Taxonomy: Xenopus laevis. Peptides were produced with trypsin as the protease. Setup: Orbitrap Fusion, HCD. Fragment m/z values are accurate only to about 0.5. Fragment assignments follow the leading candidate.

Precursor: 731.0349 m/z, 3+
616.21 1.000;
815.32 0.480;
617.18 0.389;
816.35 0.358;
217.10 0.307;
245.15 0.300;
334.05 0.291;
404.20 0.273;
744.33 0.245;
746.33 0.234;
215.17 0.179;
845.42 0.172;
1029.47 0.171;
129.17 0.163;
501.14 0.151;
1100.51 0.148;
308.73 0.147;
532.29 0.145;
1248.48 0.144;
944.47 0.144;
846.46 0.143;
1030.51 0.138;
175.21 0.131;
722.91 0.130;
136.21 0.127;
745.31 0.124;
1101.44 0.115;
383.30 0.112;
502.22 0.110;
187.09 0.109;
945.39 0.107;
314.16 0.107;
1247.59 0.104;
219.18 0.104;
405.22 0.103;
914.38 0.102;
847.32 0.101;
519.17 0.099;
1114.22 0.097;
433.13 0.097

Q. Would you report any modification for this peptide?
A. No.

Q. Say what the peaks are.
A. 175.21 y(1) | 404.20 y(3) | 519.17 y(4) | 616.21 y(5) | 308.73 y(5)++ | 744.33 y(6) | 815.32 y(7) | 914.38 y(8) | 1029.47 y(9) | 1100.51 y(10) | 1247.59 y(11) | 245.15 b(2) | 532.29 b(5) | 746.33 b(7) | 845.42 b(8) | 944.47 b(9) | 501.14 y(4)-H2O | 217.10 a(2) | 405.22 y(3) 13C | 617.18 y(5) 13C | 745.31 y(6) 13C | 945.39 b(9) 13C | 1101.44 y(10) 13C

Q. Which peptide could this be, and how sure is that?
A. MLVGMVDVVFADVAQPDQTR (high)

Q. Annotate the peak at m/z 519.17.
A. You are looking at y(4) at m/z 519.17, which corresponds to the last 4 residues (DQTR), charge 1+.

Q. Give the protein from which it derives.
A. rRNA 2'-O-methyltransferase fibrillarin (LOC398434, Q7ZX93), residues 244 to 263 (not unique: other genes encoding it, 4).